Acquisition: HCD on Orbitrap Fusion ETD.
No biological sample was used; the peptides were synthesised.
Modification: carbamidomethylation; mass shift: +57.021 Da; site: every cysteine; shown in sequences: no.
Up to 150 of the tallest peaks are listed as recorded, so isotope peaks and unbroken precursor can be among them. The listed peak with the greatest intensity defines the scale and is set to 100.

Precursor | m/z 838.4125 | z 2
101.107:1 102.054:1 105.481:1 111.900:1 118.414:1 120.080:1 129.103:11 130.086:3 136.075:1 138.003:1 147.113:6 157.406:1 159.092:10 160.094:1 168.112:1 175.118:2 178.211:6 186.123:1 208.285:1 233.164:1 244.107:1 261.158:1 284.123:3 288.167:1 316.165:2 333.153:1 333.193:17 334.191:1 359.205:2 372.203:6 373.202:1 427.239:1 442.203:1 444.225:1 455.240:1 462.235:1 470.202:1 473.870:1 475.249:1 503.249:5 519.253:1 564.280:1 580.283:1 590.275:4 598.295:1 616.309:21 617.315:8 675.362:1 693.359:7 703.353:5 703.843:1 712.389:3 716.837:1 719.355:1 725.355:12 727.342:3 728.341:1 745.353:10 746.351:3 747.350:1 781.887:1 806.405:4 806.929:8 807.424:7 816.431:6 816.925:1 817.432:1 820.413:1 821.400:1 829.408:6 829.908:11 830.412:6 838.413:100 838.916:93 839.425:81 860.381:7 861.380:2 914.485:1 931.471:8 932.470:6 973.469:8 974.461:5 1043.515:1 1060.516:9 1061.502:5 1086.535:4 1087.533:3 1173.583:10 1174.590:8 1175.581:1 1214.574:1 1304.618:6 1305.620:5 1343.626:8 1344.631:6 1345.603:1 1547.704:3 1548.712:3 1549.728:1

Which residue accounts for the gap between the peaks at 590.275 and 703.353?
A gap of 113.078 fits leucine or isoleucine (L/I), residue mass 113.084.

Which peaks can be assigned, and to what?
838.413 precursor²⁺
838.916 precursor²⁺ iso1
839.425 precursor²⁺ iso2
616.309 y5
333.193 y2
829.908 precursor-NH3²⁺
129.103 y1-H2O
159.092 W immonium
1173.583 y10
745.353 y6
1060.516 b9
973.469 y8
1174.590 y10 iso1
1343.626 b12
931.471 b8
617.315 y5 iso1
860.381 y7
147.113 y1
932.470 b8 iso1
1344.631 b12 iso1
829.408 precursor-H2O²⁺
816.431 b7
1304.618 y11
830.412 precursor-NH3²⁺ iso1
372.203 b3
703.353 b6
503.249 b4
1061.502 b9 iso1
1305.620 y11 iso1
974.461 y8 iso1
1086.535 y9
590.275 b5
284.123 internal-EPG
1547.704 y13
130.086 y1-NH3
727.342 y6-H2O
1087.533 y9 iso1
1548.712 y13 iso1
746.351 y6 iso1
861.380 y7 iso1
316.165 y2-NH3
675.362 a6
470.202 internal-PGEW
1175.581 y10 iso2
817.432 b7 iso1
728.341 y6-H2O iso1
1214.574 b11
444.225 y3-H2O
373.202 b3 iso1
334.191 y2 iso1
168.112 b2-H2O
475.249 a4
747.350 y6 iso2
519.253 y4
244.107 internal-GW
1549.728 y13 iso2
598.295 y5-H2O
462.235 y3
101.107 a1
186.123 b2
160.094 W immonium iso1
102.054 E immonium

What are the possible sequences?
  KGWMSILDEPGEWK (99%)

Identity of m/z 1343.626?
m/z 1343.626 is b12: the first 12 residues (KGWMSILDEPGE), charge 1+.

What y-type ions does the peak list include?
y1, y2, y3, y4, y5, y6, y7, y8, y9, y10, y11 and y13.

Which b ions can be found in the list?
b2, b3, b4, b5, b6, b7, b8, b9, b11 and b12.